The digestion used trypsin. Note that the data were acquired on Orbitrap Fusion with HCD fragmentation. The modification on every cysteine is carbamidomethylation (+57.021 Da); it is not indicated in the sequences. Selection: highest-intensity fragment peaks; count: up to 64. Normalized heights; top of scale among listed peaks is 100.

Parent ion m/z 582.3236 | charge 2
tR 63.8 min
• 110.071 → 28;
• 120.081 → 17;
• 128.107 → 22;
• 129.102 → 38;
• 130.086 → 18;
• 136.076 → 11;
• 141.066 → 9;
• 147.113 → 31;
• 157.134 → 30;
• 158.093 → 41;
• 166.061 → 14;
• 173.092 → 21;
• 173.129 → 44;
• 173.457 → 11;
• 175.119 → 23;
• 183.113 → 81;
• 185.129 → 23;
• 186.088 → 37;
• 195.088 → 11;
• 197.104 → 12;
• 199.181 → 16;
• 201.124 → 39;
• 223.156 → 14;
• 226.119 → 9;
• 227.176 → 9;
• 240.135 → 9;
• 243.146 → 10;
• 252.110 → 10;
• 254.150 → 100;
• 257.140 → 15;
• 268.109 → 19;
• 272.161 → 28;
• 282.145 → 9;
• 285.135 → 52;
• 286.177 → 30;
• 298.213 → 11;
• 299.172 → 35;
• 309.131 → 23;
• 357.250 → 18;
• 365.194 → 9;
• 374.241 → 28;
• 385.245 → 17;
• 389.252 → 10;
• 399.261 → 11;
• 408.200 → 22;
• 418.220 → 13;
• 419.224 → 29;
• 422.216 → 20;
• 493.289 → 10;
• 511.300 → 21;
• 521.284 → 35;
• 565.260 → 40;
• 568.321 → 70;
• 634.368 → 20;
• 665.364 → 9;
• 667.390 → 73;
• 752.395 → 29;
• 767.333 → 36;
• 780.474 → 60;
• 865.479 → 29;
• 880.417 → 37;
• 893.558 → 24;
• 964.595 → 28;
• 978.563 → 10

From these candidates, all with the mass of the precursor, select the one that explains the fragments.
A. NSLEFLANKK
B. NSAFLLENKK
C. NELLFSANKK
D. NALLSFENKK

Option D. How many b and y ions does each candidate match? 2 for A, 2 for B, 2 for C and 8 for D.

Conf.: 0.99
Assigned peaks: 120.081 imm. F, 129.102 y1-H2O, 130.086 y1-NH3, 147.113 y1, 158.093 a2, 186.088 b2, 282.145 b3-NH3, 299.172 b3, 389.252 y3, 665.364 y5, 752.395 y6, 865.479 y7, 978.563 y8